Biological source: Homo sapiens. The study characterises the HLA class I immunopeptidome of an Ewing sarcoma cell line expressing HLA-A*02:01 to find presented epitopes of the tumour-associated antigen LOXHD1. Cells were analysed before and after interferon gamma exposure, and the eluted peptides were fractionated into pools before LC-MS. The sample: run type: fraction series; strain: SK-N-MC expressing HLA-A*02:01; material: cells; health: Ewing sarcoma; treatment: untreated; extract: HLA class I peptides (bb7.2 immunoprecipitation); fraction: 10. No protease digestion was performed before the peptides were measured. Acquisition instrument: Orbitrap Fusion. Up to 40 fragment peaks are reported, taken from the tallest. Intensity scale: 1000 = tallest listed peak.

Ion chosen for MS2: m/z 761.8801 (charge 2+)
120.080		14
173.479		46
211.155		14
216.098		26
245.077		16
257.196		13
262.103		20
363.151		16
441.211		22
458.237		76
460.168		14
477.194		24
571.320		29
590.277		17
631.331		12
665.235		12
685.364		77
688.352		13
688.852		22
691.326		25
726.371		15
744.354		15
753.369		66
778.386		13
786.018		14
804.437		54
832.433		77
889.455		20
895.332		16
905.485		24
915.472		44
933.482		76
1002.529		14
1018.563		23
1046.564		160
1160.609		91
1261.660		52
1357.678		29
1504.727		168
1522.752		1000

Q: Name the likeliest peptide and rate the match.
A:
1. RVSDINFTLNTNE	0.99

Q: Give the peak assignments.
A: 120.08 [immonium F]; 245.08 [y2-NH3]; 262.10 [y2]; 363.15 [y3]; 441.21 [b4-NH3]; 458.24 [b4]; 460.17 [y4-NH3]; 477.19 [y4]; 571.32 [b5]; 590.28 [y5]; 631.33 [b11²⁺]; 685.36 [b6]; 688.35 [b12²⁺]; 691.33 [y6]; 753.37 [parent-NH3²⁺]; 804.44 [a7]; 832.43 [b7]; 905.49 [a8]; 915.47 [b8-H2O]; 933.48 [b8]; 1018.56 [a9]; 1046.56 [b9]; 1160.61 [b10]; 1261.66 [b11]; 1357.68 [b12-H2O]; 1522.75 [parent]

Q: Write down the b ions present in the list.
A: b4, b5, b6, b7, b8, b9, b10, b11 and b12.

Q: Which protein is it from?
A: Serine/threonine-protein phosphatase 6 regulatory subunit 3 (PPP6R3, Q5H9R7), residues 582 to 594.